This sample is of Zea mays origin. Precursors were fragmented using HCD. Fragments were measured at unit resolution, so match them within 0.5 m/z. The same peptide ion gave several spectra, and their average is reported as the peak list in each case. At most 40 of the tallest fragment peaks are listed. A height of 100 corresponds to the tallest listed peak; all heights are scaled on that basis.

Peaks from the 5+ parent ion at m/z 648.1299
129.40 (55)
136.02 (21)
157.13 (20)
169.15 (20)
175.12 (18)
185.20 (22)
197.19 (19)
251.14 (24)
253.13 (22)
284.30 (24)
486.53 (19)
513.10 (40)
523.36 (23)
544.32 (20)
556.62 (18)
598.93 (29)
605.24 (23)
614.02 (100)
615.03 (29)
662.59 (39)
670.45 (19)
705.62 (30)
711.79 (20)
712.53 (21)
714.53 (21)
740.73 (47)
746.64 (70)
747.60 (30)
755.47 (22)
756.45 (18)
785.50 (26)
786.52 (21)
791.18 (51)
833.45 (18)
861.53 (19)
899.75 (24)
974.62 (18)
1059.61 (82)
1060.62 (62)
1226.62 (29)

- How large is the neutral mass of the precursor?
  It comes to 3235.613 Da, via (m/z − 1.00728) × 5.

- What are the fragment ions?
  523.36: y4+
670.45: y5+ +F
833.45: y6+ +Y
1059.61: y8+ +PE
598.93: y9++ +H
740.73: y12++ +AVL
791.18: y13++ +T
544.32: b5+
714.53: b7+ +GI
861.53: b8+ +F
974.62: b9+ +L
556.62: b10++ +H
1226.62: b11+ +D
614.02: b11++
662.59: b12++ +P
711.79: b13++ +V
185.20: b2-H2O+
746.64: b14-H2O++
175.12: a2+
755.47: b14++ or y19+++
136.02: imm. Y
1060.62: y8+ iso1

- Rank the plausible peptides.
  SDGFHGIFLHDPVSFTAVLHPEYFTFKK - very strong, 99%

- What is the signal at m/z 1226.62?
  The peak at m/z 1226.62 belongs to b11+, i.e. the first 11 residues (SDGFHGIFLHD), charge 1+.